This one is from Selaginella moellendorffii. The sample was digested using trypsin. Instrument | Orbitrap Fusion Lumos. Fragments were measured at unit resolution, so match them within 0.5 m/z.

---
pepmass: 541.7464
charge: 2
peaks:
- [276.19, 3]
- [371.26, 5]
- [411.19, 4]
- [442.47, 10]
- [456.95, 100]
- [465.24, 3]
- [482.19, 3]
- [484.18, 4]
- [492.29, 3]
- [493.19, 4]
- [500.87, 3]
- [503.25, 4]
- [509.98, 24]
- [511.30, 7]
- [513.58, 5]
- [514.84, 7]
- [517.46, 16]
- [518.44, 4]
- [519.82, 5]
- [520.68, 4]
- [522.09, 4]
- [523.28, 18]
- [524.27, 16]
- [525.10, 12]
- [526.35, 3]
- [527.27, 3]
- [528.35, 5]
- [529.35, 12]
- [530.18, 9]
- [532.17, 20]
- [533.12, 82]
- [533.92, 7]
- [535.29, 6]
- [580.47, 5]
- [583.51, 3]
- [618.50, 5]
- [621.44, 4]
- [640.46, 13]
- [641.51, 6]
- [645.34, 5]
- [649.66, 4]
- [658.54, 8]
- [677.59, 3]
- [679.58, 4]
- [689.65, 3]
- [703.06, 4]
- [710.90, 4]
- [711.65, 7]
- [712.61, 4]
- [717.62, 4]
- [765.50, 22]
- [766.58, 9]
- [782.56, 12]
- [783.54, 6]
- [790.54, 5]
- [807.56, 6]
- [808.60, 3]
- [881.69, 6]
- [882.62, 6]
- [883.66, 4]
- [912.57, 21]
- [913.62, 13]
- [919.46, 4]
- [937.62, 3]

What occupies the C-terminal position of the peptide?
Lysine, symbol K.

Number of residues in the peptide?
It has 9 residues.

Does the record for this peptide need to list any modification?
Modified: yes (oxidation on M3 and oxidation on M4).

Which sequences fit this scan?
1. GIM(ox)M(ox)DNIEK, 0.98

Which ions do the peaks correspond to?
y2 at 276.19, y3-H2O at 371.26, y7++ at 456.95, b4 at 465.24, y4 at 503.25, prec-H2O++ at 533.12, y6 at 765.50, y6 13C at 766.58, y7 at 912.57, y7 13C at 913.62

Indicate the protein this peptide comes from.
Uncharacterized protein (SELMODRAFT_86867, D8R7R7), residues 143 to 151; it is shared, with other genes numbering 2.

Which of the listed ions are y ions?
y2, y4, y6 and y7.